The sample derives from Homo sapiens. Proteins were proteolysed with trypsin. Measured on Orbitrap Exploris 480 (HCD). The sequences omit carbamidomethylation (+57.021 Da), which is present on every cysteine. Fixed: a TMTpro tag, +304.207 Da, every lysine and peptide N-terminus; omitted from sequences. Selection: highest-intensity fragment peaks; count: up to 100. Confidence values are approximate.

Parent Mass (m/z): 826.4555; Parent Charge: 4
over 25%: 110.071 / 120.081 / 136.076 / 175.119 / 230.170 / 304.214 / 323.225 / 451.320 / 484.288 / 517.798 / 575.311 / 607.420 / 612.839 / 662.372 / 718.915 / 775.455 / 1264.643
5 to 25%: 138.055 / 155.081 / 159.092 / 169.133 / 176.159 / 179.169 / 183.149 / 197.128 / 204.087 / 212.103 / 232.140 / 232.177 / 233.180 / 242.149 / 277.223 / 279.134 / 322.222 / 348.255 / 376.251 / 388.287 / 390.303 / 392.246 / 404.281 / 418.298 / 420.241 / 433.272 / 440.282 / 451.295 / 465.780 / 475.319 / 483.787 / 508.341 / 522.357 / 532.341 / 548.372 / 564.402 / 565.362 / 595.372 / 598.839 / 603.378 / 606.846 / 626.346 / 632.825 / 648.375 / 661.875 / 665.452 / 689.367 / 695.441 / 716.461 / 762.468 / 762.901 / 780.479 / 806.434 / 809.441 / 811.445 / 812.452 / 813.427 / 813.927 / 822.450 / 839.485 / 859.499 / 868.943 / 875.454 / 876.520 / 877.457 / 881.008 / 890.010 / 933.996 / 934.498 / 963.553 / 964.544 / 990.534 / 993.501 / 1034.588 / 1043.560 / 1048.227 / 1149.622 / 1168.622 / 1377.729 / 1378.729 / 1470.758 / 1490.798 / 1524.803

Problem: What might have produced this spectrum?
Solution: DKDQEVLLQTFLDDASPGDKR, 0.99

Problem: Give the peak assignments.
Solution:
* 120.08 = F immonium
* 155.08 = internal-PG
* 175.12 = y1
* 242.15 = internal-LQ
* 304.21 = y2^2
* 392.25 = a1
* 420.24 = b1
* 484.29 = b3^2
* 517.80 = y7^2
* 575.31 = y8^2
* 607.42 = y2
* 612.84 = b5^2
* 632.83 = y9^2
* 662.37 = b6^2
* 689.37 = y10^2
* 718.92 = b7^2
* 762.90 = y11^2
* 775.46 = b8^2
* 813.43 = y12^2
* 813.93 = y12^2 13C
* 839.49 = b9^2
* 859.50 = y5-NH3
* 868.94 = y13-NH3^2
* 876.52 = y5
* 877.46 = y13^2
* 881.01 = b10-H2O^2
* 890.01 = b10^2
* 934.00 = y14^2
* 934.50 = y14^2 13C
* 963.55 = y6
* 990.53 = y15^2
* 1034.59 = y7
* 1043.56 = b20^3
* 1149.62 = y8
* 1168.62 = y18^2
* 1264.64 = y9
* 1377.73 = y10
* 1378.73 = y10 13C
* 1524.80 = y11